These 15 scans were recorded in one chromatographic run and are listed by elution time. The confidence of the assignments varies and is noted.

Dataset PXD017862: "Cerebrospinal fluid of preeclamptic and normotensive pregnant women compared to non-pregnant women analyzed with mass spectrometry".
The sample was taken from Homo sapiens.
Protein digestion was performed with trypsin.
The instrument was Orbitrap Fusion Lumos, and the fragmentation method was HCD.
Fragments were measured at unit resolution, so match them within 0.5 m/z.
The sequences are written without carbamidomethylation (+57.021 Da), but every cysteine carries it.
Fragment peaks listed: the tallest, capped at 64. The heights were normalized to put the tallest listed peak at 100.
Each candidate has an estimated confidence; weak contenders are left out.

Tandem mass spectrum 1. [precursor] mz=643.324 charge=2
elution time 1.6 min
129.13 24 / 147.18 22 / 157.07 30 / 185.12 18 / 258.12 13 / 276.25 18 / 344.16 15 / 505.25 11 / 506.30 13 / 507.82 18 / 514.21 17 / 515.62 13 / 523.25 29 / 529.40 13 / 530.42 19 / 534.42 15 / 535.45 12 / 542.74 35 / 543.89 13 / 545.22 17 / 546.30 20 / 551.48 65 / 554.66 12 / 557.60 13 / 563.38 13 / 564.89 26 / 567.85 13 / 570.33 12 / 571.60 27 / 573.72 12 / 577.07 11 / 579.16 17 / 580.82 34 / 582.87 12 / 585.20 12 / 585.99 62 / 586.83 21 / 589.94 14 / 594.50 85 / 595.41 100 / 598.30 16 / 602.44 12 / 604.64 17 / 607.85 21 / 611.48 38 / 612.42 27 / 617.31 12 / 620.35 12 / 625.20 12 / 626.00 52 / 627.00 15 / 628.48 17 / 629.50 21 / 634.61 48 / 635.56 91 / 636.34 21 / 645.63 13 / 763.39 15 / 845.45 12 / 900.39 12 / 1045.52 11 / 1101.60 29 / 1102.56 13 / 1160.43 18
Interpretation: AISNHKETEEK - 99%
Intensity explained: 31%
Bonds covered: 9 of 10
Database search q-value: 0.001
Stretches of unproven order: T8-E9
Peak labels:
  147.18 y1 +K
  276.25 y2 +E
  506.30 y4 +TE
  635.56 y5 +E
  763.39 y6 +K
  900.39 y7 +H
  507.82 y8 2+ +N
  1101.60 y9 +S
  551.48 y9 2+
  607.85 y10 2+ +I
  185.12 b2 +AI
  523.25 b5 +SNH
  129.13 y1-H2O
  617.31 y5-H2O
  505.25 b5-H2O
  634.61 parent-H2O 2+
  1102.56 y9 isotope

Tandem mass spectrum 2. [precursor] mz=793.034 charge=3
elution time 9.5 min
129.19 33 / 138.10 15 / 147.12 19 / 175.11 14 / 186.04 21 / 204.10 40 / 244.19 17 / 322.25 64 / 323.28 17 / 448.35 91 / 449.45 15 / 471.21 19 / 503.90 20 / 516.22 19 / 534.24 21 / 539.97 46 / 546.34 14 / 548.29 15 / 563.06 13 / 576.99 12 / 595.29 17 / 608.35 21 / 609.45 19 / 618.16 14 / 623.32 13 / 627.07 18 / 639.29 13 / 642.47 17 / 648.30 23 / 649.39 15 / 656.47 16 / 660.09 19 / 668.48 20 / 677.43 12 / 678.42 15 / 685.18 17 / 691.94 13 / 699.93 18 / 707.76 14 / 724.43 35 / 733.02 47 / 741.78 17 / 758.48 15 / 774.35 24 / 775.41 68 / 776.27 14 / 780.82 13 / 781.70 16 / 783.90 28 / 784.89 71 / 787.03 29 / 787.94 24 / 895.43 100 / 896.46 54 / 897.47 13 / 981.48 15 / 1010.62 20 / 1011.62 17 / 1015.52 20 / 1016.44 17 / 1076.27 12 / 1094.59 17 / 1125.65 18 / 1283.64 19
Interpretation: EKVHENEN(+0.98)IGTTEPGEHQEAK - 50%; alternatively EKVHEN(+0.98)ENIGTTEPGEHQEAK - 45%
The peaks do not settle the modification site.
Peak labels for the leading candidate:
  147.12 y1 +K
  895.43 y8
  448.35 y8 2+
  1125.65 y10 +TE
  1283.64 y12 +GT
  642.47 y12 2+
  623.32 b5
  981.48 b8 +NEN(+0.98)
  1094.59 b9 +I
  627.07 b11 2+ +GT
  677.43 b12 2+ +T
  741.78 b13 2+ +E
  129.19 y1-H2O
  733.02 b13-H2O 2+
  595.29 y5-NH3 or a5
  668.48 b12-H2O 2+ or y18-H2O 3+
  896.46 y8 isotope

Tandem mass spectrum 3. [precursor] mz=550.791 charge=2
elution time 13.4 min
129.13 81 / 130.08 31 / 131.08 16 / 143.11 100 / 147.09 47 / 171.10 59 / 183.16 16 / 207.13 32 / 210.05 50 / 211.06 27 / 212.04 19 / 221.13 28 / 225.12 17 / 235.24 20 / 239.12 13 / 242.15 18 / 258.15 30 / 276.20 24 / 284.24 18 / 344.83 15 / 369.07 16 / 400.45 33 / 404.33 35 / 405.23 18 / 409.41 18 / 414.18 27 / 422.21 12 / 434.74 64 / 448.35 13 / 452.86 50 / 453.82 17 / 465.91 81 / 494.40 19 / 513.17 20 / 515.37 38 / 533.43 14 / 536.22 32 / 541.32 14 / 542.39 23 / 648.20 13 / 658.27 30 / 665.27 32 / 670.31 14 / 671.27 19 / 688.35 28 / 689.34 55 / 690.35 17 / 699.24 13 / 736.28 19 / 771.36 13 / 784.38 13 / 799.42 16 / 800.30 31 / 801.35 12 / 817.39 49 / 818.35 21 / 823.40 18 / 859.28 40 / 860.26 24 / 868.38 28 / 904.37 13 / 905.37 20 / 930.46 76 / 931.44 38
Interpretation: AVIQHFQ(+0.98)EK - 55%; alternatively AVIQ(+0.98)HFQEK - 40%
The peaks do not settle the modification site.
Peak labels for the leading candidate:
  147.09 y1 +K
  276.20 y2 +E
  405.23 y3 +Q(+0.98)
  689.34 y5 +HF
  817.39 y6 +Q
  409.41 y6 2+
  930.46 y7 +I
  465.91 y7 2+
  515.37 y8 2+ +V
  171.10 b2 +AV
  284.24 b3 +I
  129.13 y1-H2O
  258.15 y2-H2O
  671.27 y5-H2O
  799.42 y6-H2O
  143.11 a2
  690.35 y5 isotope
  818.35 y6 isotope
  931.44 y7 isotope

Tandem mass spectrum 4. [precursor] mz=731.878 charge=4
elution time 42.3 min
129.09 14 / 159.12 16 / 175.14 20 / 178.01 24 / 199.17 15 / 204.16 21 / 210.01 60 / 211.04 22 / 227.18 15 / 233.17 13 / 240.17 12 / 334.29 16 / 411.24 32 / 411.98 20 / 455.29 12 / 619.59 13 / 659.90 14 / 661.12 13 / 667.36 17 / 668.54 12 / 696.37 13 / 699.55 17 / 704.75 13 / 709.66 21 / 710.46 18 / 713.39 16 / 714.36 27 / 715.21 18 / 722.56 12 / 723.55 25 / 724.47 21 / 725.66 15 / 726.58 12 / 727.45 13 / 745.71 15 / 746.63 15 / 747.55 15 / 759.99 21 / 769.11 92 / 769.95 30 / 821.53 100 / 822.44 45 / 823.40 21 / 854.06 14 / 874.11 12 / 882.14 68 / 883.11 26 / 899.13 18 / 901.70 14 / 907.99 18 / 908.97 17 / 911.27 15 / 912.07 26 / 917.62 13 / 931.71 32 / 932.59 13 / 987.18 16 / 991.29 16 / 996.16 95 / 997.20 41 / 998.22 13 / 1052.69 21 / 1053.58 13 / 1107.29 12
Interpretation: HGSGESSAPLRVETQ(+0.98)PEVQLPGPAPNLR - 45%; alternatively HGSGESSAPLRVETQPEVQ(+0.98)LPGPAPNLR - 40%
The peaks do not settle the modification site.
Peak labels for the leading candidate:
  175.14 y1 +R
  667.36 y6
  334.29 y6 2+
  821.53 y8 +PG
  411.24 y8 2+
  713.39 b8
  704.75 b14 2+
  769.11 b15 2+ +Q(+0.98)
  931.71 b18 2+ +PEV
  996.16 b19 2+ +Q
  1052.69 b20 2+ +L
  987.18 b19-H2O 2+
  882.14 y25 3+ or b17 2+
  917.62 y9-NH3 or b27 3+
  727.45 parent-H2O 4+
  822.44 y8 isotope

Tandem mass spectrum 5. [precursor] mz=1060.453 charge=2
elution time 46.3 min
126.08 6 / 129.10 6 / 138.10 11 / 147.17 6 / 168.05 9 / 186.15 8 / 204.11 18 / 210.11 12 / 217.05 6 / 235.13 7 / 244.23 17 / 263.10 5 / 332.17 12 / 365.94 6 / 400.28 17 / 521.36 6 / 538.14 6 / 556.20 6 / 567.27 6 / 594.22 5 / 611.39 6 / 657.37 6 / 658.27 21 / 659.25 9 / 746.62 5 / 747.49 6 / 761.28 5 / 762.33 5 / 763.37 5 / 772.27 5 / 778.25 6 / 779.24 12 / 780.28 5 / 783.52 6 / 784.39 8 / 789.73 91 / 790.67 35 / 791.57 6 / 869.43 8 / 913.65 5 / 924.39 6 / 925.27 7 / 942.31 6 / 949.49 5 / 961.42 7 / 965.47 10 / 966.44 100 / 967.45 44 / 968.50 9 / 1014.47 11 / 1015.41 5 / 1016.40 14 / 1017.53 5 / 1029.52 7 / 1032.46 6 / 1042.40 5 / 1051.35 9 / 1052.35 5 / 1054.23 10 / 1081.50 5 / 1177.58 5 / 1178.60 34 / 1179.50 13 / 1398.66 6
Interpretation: DFSEDQGYPDPPN(+0.98)PCPVGK - 85%
Intensity explained: 48%
Bonds covered: 13 of 18
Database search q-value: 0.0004
Stretches of unproven order: D1-F2, S3-D5, P14-C15, P16-V17
Peak labels:
  147.17 y1 +K
  204.11 y2 +G
  400.28 y4 +PV
  657.37 y6 +PC
  772.27 y7 +N(+0.98)
  869.43 y8 +P
  966.44 y9 +P
  1081.50 y10 +D
  1178.60 y11 +P
  1398.66 y13 +GY
  263.10 b2 +DF
  594.22 b5 +SED
  779.24 b7 +QG
  942.31 b8 +Y
  129.10 y1-H2O
  186.15 y2-H2O
  949.49 y9-NH3
  332.17 b3-H2O
  761.28 b7-H2O
  762.33 b7-NH3
  924.39 b8-H2O
  925.27 b8-NH3
  235.13 a2
  1051.35 parent-H2O 2+
  780.28 b7 isotope
  967.45 y9 isotope
  1179.50 y11 isotope

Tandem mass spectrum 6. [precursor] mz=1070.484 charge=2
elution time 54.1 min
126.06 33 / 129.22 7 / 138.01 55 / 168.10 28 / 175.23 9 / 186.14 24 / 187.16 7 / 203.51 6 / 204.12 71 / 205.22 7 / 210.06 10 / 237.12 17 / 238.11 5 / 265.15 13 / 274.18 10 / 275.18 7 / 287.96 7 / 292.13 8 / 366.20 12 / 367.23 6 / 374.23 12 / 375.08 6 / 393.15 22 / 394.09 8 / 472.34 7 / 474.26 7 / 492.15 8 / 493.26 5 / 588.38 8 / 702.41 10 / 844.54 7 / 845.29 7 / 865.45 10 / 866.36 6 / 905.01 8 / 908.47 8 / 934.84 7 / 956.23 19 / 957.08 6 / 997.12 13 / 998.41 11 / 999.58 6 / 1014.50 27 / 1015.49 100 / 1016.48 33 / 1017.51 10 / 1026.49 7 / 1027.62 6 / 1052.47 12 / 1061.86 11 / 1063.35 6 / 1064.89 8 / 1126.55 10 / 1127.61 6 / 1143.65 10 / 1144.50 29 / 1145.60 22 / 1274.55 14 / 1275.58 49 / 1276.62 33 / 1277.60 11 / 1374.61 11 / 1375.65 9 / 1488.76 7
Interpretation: TYQVCNVMEPSQ(+0.98)NNWLR - 90%; alternatively TYQVCNVMEPSQN(+0.98)NWLR - 5%
The peaks do not settle the modification site.
Intensity explained: 44%
Bonds covered: 11 of 16
Stretches of unproven order: T1-Y2, P10-Q12, N14-L16
Peak labels for the leading candidate:
  175.23 y1 +R
  588.38 y4 +NWL
  702.41 y5 +N
  1015.49 y8 +PSQ(+0.98)
  1144.50 y9 +E
  1275.58 y10 +M
  1374.61 y11 +V
  1488.76 y12 +N
  265.15 b2 +TY
  393.15 b3 +Q
  492.15 b4 +V
  865.45 b7 +CNV
  998.41 y8-NH3
  1126.55 y9-H2O
  237.12 a2
  866.36 b7 isotope
  999.58 y8-NH3 isotope
  1016.48 y8 isotope
  1127.61 y9-H2O isotope
  1145.60 y9 isotope
  1276.62 y10 isotope
  1375.65 y11 isotope

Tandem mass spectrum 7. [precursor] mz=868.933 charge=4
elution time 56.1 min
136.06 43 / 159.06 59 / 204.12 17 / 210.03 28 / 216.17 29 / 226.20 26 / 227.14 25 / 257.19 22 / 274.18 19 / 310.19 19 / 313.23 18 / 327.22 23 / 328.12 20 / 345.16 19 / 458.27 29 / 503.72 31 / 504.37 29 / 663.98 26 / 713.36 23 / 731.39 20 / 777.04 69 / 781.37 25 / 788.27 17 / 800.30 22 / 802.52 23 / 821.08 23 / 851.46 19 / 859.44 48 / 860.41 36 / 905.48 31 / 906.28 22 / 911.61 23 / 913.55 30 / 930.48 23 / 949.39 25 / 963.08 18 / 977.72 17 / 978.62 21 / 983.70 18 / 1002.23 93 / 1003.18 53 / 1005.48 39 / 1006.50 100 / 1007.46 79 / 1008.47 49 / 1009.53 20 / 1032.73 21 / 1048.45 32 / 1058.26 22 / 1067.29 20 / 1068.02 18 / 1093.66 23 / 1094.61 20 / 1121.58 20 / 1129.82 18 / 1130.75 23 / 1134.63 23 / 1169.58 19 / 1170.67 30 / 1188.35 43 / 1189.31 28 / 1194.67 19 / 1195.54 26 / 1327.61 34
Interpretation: WSGPLSLQEVDEQPQHPLHVTYAGAAVDELGK selected as M+1 - 65%; alternatively WSGPLSLQ(+0.98)EVDEQPQHPLHVTYAGAAVDELGK - 5%; alternatively WSGPLSLQEVDEQPQ(+0.98)HPLHVTYAGAAVDELGK - 5%; alternatively WSGPLSLQEVDEQ(+0.98)PQHPLHVTYAGAAVDELGK - 5%
Peak labels for the leading candidate:
  204.12 y2 +GK
  731.39 y7
  802.52 y8 +A
  859.44 y9 +G
  930.48 y10 +A
  1093.66 y11 +Y
  1194.67 y12 +T
  821.08 y16 2+
  1002.23 y19 2+ +PQH
  1188.35 y22 2+ +DEQ
  274.18 b2 +WS
  913.55 y10-NH3
  1121.58 y21-H2O 2+
  851.46 b8-H2O
  1195.54 b11-NH3
  713.36 y7-H2O or a7
  1130.75 y21 2+ or b20-H2O 2+
  136.06 imm Y
  159.06 imm W
  1094.61 y11 isotope

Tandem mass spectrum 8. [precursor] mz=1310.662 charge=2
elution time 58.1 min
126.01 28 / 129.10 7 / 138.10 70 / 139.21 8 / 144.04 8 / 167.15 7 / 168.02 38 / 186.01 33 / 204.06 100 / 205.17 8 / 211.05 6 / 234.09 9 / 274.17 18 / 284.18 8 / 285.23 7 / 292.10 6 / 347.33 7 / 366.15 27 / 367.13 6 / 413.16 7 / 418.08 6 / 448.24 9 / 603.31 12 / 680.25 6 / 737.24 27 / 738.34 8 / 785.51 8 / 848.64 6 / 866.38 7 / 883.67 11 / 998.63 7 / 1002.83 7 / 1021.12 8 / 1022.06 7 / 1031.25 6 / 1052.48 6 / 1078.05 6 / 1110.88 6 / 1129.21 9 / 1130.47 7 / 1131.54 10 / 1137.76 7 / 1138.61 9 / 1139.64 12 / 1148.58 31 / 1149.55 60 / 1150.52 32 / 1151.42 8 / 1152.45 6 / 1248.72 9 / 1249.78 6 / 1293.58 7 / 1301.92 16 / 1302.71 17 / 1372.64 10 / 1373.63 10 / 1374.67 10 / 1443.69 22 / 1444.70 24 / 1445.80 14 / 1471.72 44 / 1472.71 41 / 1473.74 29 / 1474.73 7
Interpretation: RKAFCSFQIYAVPWQ(+0.98)GTMTLSK - 85%; alternatively RKAFCSFQ(+0.98)IYAVPWQGTMTLSK - 5%; alternatively RKAFCSFQIYAVPWQGTMTLSK selected as M+1 - 5%
Intensity explained: 34%
Bonds covered: 10 of 21
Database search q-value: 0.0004
Stretches of unproven order: R1-I9, Y10-A11, T17-M18, S21-K22
Peak labels for the leading candidate:
  234.09 y2 +SK
  347.33 y3 +L
  448.24 y4 +T
  680.25 y6 +TM
  737.24 y7 +G
  866.38 y8 +Q(+0.98)
  1052.48 y9 +W
  1149.55 y10 +P
  1248.72 y11 +V
  1138.61 b9
  1372.64 b11 +YA
  1471.72 b12 +V
  1131.54 y10-H2O
  1443.69 a12
  1301.92 parent-H2O 2+
  738.34 y7 isotope
  1150.52 y10 isotope
  1249.78 y11 isotope
  1373.63 b11 isotope
  1472.71 b12 isotope

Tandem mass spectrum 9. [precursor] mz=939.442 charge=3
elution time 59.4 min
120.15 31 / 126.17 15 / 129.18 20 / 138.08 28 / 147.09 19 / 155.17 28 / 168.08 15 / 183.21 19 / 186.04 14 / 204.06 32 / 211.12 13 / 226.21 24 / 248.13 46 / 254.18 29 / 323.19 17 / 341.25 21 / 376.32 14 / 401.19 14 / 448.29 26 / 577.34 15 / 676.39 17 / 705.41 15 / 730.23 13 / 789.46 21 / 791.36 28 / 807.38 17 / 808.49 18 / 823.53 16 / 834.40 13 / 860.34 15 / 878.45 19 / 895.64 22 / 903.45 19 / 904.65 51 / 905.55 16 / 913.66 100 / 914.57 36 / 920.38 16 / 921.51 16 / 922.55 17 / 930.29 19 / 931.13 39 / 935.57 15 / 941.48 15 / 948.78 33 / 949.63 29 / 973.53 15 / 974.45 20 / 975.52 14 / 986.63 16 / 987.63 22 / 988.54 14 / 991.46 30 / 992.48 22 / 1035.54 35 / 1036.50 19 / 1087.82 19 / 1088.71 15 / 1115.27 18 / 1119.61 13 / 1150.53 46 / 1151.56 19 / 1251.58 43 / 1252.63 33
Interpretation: LSENTDFLAPGVSSFTDSNQ(+0.98)QESITK - 80%; alternatively LSENTDFLAPGVSSFTDSN(+0.98)QQESITK - 10%; alternatively LSENTDFLAPGVSSFTDSNQQ(+0.98)ESITK - 5%
The peaks do not settle the modification site.
Peak labels for the leading candidate:
  147.09 y1 +K
  248.13 y2 +T
  448.29 y4 +SI
  577.34 y5 +E
  705.41 y6 +Q
  834.40 y7 +Q(+0.98)
  1035.54 y9 +SN
  1150.53 y10 +D
  1251.58 y11 +T
  913.66 y17 2+
  948.78 y18 2+ +A
  807.38 b7
  920.38 b8 +L
  991.46 b9 +A
  183.21 b2-H2O
  903.45 b8-NH3
  973.53 b9-H2O
  974.45 b9-NH3
  120.15 imm F
  975.52 b9-NH3 isotope
  992.48 b9 isotope
  1036.50 y9 isotope
  1151.56 y10 isotope
  1252.63 y11 isotope

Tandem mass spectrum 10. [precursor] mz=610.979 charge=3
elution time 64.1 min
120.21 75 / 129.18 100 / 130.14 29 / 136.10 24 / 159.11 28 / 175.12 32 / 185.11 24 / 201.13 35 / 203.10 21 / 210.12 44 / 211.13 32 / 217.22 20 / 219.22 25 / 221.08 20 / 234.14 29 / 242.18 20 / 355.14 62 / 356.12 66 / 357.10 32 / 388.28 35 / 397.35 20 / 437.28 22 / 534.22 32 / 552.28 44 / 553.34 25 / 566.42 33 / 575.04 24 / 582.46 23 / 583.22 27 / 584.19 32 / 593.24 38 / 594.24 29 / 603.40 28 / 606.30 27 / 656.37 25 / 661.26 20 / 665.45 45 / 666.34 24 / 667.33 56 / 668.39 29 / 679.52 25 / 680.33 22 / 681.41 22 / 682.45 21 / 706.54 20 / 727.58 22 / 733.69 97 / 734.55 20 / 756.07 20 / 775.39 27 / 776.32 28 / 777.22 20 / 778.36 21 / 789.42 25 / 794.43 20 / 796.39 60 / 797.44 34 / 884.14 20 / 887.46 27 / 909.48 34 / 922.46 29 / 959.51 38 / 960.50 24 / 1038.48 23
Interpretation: HLDSVLQQ(+0.98)LQ(+0.98)TEVYR - 60%; alternatively HLDSVLQ(+0.98)QLQ(+0.98)TEVYR - 40%
The peaks do not settle the modification site.
Peak labels for the leading candidate:
  175.12 y1 +R
  437.28 y3 +VY
  219.22 y3 2+
  566.42 y4 +E
  667.33 y5 +T
  796.39 y6 +Q(+0.98)
  909.48 y7 +L
  1038.48 y8 +Q(+0.98)
  584.19 y9 2+ +Q
  733.69 y12 2+ +SVL
  552.28 b5
  665.45 b6 +L
  397.35 b7 2+ +Q
  922.46 b8 +Q(+0.98)
  778.36 y6-H2O
  775.39 b7-H2O
  388.28 b7-H2O 2+
  136.10 imm Y
  666.34 b6 isotope
  668.39 y5 isotope
  797.44 y6 isotope

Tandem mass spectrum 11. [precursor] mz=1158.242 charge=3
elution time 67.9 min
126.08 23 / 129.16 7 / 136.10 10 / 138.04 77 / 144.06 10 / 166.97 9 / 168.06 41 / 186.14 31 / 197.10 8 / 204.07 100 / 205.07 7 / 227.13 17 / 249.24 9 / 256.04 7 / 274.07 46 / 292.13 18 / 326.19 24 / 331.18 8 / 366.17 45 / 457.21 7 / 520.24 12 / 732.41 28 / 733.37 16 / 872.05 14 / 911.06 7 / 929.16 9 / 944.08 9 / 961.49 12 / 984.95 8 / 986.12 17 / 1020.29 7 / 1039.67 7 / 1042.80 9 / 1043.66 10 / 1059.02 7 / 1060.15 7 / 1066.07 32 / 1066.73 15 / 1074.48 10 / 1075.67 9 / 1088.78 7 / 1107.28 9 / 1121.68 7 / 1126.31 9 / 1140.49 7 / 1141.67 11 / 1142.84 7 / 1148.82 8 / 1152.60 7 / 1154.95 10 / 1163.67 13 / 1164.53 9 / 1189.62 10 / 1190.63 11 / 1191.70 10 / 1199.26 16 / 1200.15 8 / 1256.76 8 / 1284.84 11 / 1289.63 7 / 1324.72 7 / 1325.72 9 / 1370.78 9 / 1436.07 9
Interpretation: YLPEVMGDGLANQ(+0.98)INNPEVEVDITKPDMTIR - 15%; alternatively YLPEVMGDGLANQIN(+0.98)NPEVEVDITKPDMTIR - 10%; alternatively YLPEVMGDGLAN(+0.98)QINNPEVEVDITKPDMTIR - 5%
The peaks do not settle the modification site.
Peak labels for the leading candidate:
  520.24 y4
  732.41 y6 +PD
  961.49 y8 +TK
  1074.48 y9 +I
  1189.62 y10 +D
  872.05 y15 2+
  929.16 y16 2+ +N
  986.12 y17 2+ +N
  1042.80 y18 2+ +I
  1107.28 y19 2+ +Q(+0.98)
  1284.84 y23 2+
  1370.78 y25 2+ +GD
  1436.07 y26 2+ +M
  1066.07 y29 3+ +PEV
  1256.76 b23 2+
  1190.63 y21-H2O 2+
  249.24 a2
  136.10 imm Y

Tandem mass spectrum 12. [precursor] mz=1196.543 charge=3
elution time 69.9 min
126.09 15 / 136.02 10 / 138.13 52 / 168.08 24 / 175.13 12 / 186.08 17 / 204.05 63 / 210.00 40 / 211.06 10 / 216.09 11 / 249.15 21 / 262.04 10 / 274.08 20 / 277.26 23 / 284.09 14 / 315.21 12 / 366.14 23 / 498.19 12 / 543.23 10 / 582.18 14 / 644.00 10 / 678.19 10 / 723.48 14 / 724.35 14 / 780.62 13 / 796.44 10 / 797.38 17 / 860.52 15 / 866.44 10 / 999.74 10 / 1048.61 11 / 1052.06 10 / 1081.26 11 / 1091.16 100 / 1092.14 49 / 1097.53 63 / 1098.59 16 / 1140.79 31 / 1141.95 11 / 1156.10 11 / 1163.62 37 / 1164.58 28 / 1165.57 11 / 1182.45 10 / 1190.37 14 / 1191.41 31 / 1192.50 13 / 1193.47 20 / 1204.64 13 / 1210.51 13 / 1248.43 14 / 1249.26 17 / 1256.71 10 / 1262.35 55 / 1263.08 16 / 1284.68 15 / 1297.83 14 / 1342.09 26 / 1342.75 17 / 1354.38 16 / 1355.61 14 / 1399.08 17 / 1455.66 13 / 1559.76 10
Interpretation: LYVSSQWEVSQ(+0.98)VPLDLCEVYGGGCHGCLMSR - 35%; alternatively LYVSSQWEVSQVPLDLCEVYGGGCHGCLMSR selected as M+1 - 35%
The extra dalton could be deamidation or an isotope peak.
Peak labels for the leading candidate:
  175.13 y1 +R
  262.04 y2 +S
  723.48 y6
  860.52 y7 +H
  1191.41 y11
  1354.38 y12 +Y
  1091.16 y19 2+
  1140.79 y20 2+ +V
  1248.43 y22 2+ +SQ(+0.98)
  1297.83 y23 2+ +V
  1455.66 y25 2+ +WE
  277.26 b2 +LY
  678.19 b6
  1284.68 b23 2+
  249.15 a2
  136.02 imm Y
  1192.50 y11 isotope

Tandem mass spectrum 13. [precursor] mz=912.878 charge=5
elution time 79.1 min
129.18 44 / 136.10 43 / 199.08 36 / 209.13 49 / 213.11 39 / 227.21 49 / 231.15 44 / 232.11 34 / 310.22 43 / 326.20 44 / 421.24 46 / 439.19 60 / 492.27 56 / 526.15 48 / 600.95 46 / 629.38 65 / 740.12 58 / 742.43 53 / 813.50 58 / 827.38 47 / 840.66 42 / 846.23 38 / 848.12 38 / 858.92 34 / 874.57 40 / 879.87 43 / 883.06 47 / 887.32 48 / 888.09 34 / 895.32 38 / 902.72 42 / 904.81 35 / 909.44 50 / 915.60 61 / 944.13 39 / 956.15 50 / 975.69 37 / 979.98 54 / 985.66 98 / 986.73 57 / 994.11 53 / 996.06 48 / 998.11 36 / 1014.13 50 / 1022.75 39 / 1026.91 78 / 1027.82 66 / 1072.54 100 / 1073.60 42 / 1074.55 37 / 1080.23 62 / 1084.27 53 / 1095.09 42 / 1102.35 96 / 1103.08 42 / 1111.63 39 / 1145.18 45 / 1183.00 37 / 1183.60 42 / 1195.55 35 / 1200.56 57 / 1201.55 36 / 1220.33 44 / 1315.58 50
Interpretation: EPTESTQQLNKPEVLEVTLNRPFLFAVYDQSATALHFLGR selected as M+1 - 70%
Peak labels:
  492.27 y4
  629.38 y5 +H
  742.43 y6 +L
  813.50 y7 +A
  985.66 y9 +AT
  1072.54 y10 +S
  1200.56 y11 +Q
  1315.58 y12 +D
  956.15 y25 3+
  227.21 b2 +EP
  848.12 b15 2+
  199.08 a2
  136.10 imm Y
  986.73 y9 isotope
  1073.60 y10 isotope
  1201.55 y11 isotope

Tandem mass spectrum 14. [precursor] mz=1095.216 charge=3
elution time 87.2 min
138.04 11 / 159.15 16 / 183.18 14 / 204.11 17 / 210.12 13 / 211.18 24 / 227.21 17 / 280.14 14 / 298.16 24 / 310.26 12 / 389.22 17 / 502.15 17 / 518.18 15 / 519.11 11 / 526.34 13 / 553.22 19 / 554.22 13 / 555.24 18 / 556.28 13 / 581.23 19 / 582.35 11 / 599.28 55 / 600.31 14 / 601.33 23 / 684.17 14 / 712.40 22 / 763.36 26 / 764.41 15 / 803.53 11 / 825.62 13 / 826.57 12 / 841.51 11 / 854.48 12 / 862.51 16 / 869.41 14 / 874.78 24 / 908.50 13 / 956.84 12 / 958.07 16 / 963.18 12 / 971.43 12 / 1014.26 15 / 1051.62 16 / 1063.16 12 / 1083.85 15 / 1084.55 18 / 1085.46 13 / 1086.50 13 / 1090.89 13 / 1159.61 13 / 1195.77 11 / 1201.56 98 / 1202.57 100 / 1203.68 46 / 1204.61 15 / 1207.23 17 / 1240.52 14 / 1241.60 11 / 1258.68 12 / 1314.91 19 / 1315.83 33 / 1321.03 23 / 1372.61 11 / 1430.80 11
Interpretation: QDSLSSQNQ(+0.98)LGVLPLSWDIPELVNMGQWK - 25%; alternatively QDSLSSQ(+0.98)NQLGVLPLSWDIPELVNMGQWK - 25%; alternatively QDSLSSQN(+0.98)QLGVLPLSWDIPELVNMGQWK - 25%; alternatively Q(+0.98)DSLSSQNQLGVLPLSWDIPELVNMGQWK - 10%
The peaks do not settle the modification site.
Peak labels for the leading candidate:
  518.18 y4
  763.36 y6 +NM
  862.51 y7 +V
  1201.56 y10 +PEL
  1314.91 y11 +I
  908.50 y15 2+
  1063.16 y18 2+ +VLP
  1159.61 b11
  1258.68 b12 +V
  1090.89 b20 2+
  1086.50 y9-H2O
  971.43 b9-H2O
  1084.55 b10-H2O
  1202.57 b22-H2O 2+
  601.33 b6-NH3 or y10 2+
  159.15 imm W
  764.41 y6 isotope
  1085.46 b10-H2O isotope

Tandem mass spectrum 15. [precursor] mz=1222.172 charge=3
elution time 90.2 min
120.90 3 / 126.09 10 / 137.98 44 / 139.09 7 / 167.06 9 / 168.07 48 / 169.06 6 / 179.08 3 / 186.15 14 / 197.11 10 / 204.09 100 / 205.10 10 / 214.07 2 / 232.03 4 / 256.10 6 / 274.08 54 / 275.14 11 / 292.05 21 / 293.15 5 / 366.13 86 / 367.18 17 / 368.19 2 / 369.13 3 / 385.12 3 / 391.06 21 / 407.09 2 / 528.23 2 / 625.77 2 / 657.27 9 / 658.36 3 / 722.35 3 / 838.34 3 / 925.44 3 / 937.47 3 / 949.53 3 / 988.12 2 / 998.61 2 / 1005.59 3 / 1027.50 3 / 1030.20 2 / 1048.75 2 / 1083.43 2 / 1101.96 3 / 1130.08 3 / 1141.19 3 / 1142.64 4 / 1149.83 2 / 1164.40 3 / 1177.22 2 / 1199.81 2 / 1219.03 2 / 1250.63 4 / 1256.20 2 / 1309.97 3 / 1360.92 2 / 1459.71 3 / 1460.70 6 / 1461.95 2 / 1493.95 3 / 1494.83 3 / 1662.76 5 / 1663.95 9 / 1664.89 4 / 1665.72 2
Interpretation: unknown